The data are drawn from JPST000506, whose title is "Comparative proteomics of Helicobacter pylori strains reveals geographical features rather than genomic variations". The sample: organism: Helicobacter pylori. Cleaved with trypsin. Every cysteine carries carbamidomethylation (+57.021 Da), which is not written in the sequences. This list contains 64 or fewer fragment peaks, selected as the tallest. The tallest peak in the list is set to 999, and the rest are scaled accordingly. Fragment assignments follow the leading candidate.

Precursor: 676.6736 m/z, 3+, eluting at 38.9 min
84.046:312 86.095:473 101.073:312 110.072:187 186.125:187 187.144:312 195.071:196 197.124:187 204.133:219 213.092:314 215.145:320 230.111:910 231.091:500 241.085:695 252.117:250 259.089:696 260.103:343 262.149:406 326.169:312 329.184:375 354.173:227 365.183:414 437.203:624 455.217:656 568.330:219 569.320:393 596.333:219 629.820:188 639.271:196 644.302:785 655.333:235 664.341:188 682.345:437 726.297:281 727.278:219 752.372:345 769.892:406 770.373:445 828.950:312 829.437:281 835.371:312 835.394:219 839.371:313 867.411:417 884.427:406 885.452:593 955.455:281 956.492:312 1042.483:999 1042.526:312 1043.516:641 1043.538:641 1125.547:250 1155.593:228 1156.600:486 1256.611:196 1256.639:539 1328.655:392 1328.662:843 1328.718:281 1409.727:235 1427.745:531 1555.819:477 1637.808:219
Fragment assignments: 1042.483 -> y10; 259.089 -> b2; 241.085 -> b2-H2O; 455.217 -> b4-H2O; 231.091 -> a2; 1156.600 -> y11 M+1; 86.095 -> imm. L/I; 770.373 -> y7; 682.345 -> b6-H2O; 867.411 -> y8-NH3; 884.427 -> y8; 329.184 -> int. TQV; 752.372 -> y7-H2O; 84.046 -> imm. E-H2O; 101.073 -> imm. Q; 955.455 -> y9; 1125.547 -> b11-H2O; 655.333 -> y13-H2O 2+; 1409.727 -> y14-NH3; 1155.593 -> y11; 354.173 -> b3-H2O; 204.133 -> y2; 568.330 -> y5; 1637.808 -> y16-H2O; 1256.611 -> y12; 664.341 -> y13 2+; 110.072 -> imm. H; 186.125 -> y2-H2O
Shortlist:
#1 EEITQVATISANSDHNIGK selected as M+1: 60%
#2 EEITQ(+0.98)VATISANSDHNIGK: 25%
A deamidated peptide is hard to tell from a heavier isotope of the unmodified one.
From protein: Chaperonin GroEL (groEL, P42383)
Organism: Helicobacter pylori
Precursor neutral mass: 2026.999 Da (M+1 peak)